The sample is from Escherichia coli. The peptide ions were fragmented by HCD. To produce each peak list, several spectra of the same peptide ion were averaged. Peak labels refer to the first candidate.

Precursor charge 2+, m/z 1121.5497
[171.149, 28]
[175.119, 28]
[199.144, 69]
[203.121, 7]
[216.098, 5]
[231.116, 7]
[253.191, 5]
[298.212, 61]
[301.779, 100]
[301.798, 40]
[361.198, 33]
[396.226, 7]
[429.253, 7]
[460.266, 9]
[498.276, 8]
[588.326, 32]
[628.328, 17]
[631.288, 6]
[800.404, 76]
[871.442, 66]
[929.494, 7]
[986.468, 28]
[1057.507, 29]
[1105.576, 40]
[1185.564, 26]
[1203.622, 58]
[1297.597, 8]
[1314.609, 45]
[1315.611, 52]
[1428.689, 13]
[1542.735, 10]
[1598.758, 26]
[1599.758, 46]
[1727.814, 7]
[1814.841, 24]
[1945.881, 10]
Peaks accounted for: {"800.404": "y6", "199.144": "b2", "871.442": "y7", "298.212": "b3", "1315.611": "y11 13C", "1599.758": "y14 13C", "1314.609": "y11", "361.198": "y2", "588.326": "y4", "175.119": "y1", "986.468": "y8", "171.149": "a2", "1598.758": "y14", "460.266": "y3", "498.276": "b5-H2O", "429.253": "b4", "231.116": "VM internal", "203.121": "VM-CO internal", "216.098": "SQ internal"}
Top candidate: VVVMSQGNIEQADAPDQVWR
ID confidence: medium
Runners-up: VVVMSQGNIEQADAPN(+0.98)QVWR (very low)